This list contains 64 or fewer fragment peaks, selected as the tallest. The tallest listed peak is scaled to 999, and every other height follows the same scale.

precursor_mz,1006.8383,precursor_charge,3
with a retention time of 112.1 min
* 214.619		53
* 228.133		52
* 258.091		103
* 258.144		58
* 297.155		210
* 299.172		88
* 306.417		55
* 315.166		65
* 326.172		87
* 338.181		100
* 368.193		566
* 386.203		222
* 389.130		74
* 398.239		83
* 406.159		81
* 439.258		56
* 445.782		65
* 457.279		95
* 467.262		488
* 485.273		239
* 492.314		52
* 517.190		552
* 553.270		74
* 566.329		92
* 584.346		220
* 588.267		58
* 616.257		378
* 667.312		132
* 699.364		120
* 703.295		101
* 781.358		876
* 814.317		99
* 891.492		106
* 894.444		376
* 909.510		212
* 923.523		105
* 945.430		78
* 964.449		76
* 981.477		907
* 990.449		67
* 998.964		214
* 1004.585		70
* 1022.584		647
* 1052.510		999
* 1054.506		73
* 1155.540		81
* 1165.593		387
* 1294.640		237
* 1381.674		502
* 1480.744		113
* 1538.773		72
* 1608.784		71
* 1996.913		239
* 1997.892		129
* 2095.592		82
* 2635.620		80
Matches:
1. SVAGAVVDPLLPC[Carbamidomethyl]MQVSELASLNNNTYR - 0.99
PTMs: carbamidomethylation on C13
Calculated monoisotopic mass: 3017.4950 Da
Error: -0.7 ppm
Share of listed intensity explained: 88%
Bond coverage: 20 of 27
From protein: NAD kinase 2 (nadK2, O34934)
Observed mass: 3017.493 Da
Order taken from the database: S1-A3, P9-L10, P12-M14, N25-T26, Y27-R28
Peak assignments:
mz,ion
338.181,y2 +YR
553.270,y4 +NT
667.312,y5 +N
781.358,y6 +N
894.444,y7 +L
981.477,y8 +S
1052.510,y9 +A
1165.593,y10 +L
1294.640,y11 +E
1381.674,y12 +S
1480.744,y13 +V
1608.784,y14 +Q
1996.913,y17 +PC[Carbamidomethyl]M
998.964,y17++
258.144,b3 +SVA
315.166,b4 +G
386.203,b5 +A
485.273,b6 +V
584.346,b7 +V
699.364,b8 +D
909.510,b10 +PL
1022.584,b11 +L
1538.773,b15
964.449,y8-NH3
990.449,y17-NH3++
297.155,b4-H2O
368.193,b5-H2O
467.262,b6-H2O
566.329,b7-H2O
891.492,b10-H2O
1004.585,b11-H2O
457.279,a6
228.133,int. QV
258.091,int. PC[Carbamidomethyl]
299.172,int. VAGA
326.172,int. DPL
389.130,int. PC[Carbamidomethyl]M
517.190,int. PC[Carbamidomethyl]MQ
616.257,int. PC[Carbamidomethyl]MQV

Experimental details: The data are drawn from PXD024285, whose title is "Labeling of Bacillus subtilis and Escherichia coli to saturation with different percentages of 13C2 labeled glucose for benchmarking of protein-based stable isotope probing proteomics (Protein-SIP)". Organisms in this study: Escherichia coli and Bacillus subtilis subsp. subtilis 6051-HGW. Cell pellets lysed in SDS/DTT buffer at 95 °C, FASP tryptic digestion; 400-800 ng peptides on C18 precolumn and 50 cm PepMap C18 column, 140 min gradient, Q Exactive Plus, MS1 resolution 70,000, data-dependent MS/MS. Conditions of this sample: strain: ATCC 6051; material: cells; medium: Bacillus minimal medium with glucose; treatment: glucose-2-13C labeling; dose: 0% 13C2 glucose (natural abundance). Protease used: trypsin. MS/MS on Q Exactive Plus, fragmentation by HCD.